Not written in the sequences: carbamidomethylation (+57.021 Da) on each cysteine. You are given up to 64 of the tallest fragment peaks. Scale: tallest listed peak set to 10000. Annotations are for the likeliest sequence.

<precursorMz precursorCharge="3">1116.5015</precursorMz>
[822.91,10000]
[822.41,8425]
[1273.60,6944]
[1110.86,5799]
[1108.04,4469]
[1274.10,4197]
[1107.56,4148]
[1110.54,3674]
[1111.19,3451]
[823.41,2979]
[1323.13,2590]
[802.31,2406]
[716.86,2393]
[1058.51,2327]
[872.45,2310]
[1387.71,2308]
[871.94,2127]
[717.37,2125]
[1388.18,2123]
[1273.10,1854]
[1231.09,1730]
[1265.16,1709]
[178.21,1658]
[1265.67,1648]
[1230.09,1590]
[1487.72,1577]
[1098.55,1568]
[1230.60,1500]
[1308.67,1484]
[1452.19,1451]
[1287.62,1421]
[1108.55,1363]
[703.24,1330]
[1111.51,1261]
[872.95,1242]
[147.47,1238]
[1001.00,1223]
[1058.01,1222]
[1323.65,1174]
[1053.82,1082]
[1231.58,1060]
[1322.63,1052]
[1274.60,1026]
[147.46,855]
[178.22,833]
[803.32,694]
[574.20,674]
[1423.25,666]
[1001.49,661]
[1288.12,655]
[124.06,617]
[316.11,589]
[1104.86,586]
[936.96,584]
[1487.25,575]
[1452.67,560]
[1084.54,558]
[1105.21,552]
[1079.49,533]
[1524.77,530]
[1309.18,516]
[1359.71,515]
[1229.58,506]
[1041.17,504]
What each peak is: 716.86 is y13^2+ | 822.91 is y15^2+ +PN[+0.9840] | 872.45 is y16^2+ +V | 936.96 is y17^2+ +E | 1001.00 is y19^2+ +GA | 1058.51 is y20^2+ +D | 1230.09 is y23^2+ +DEV | 1273.60 is y24^2+ +S | 1387.71 is y26^2+ +EV | 1452.19 is y27^2+ +E | 316.11 is b3 +ADE | 574.20 is b5 +EE | 802.31 is b7 +EV | 1265.67 is b24^2+ | 703.24 is b6 or y6 | 1107.56 is b21^2+ or y21^2+ | 1323.13 is y25^2+ or b25^2+ | 1110.86 is p-18^3+ | 803.32 is b7 iso1
Peptide call: ADEEEEVSDEVDGAEVPN[+0.9840]PDSVTDDLKVSEK
Chance of being right: 50%
Close rivals: something unlisted [50%]

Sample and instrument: The sample: run type: standard; material: synthetic tryptic peptide pool. Setup: Orbitrap Fusion ETD, HCD. Fragments were measured at unit resolution, so match them within 0.5 m/z. These are synthetic peptides, not a digest.